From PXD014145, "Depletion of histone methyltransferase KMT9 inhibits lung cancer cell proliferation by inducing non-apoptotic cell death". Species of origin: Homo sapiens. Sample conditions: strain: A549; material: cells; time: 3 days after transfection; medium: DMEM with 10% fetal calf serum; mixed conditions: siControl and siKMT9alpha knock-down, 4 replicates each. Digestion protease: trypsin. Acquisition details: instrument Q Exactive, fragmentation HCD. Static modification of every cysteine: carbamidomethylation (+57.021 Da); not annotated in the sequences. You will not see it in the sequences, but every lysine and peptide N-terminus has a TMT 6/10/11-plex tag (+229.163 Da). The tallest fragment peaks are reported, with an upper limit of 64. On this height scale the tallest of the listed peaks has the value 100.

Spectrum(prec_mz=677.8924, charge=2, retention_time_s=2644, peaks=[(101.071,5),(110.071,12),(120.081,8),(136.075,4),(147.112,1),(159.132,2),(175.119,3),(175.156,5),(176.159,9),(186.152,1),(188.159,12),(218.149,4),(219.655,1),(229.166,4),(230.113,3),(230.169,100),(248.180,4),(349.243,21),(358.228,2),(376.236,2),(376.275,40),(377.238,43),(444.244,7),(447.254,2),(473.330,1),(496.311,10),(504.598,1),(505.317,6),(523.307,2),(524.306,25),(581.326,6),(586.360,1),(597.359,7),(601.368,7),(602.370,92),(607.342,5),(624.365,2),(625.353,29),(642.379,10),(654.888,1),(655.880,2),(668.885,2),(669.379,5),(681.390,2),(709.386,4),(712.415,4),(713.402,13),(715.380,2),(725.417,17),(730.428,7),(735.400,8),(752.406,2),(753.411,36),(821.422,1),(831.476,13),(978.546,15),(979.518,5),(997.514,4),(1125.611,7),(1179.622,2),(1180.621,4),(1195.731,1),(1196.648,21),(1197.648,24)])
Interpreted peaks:
101.071	immonium Q
120.081	immonium F
230.113	TQ internal
230.169	cleaved tag
349.243	a1
376.275	y1
377.238	b1
496.311	a2
505.317	y2
524.306	b2
597.359	a3
602.370	y3
607.342	b3-18
625.353	b3
668.885	parent-18(2+)
669.379	parent-17(2+)
712.415	y4-18
713.402	y4-17
725.417	a4
730.428	y4
735.400	b4-18
753.411	b4
831.476	y5
978.546	y6
Peptide matches: {"FFTQPEK": "firm"}
Explained intensity: 73%
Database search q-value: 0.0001
From protein: Sister chromatid cohesion protein PDS5 homolog A (PDS5A, Q29RF7)
Position in protein: 1107-1113
Organism: Homo sapiens
Observed mass: 1353.770 Da
Order taken from the database: none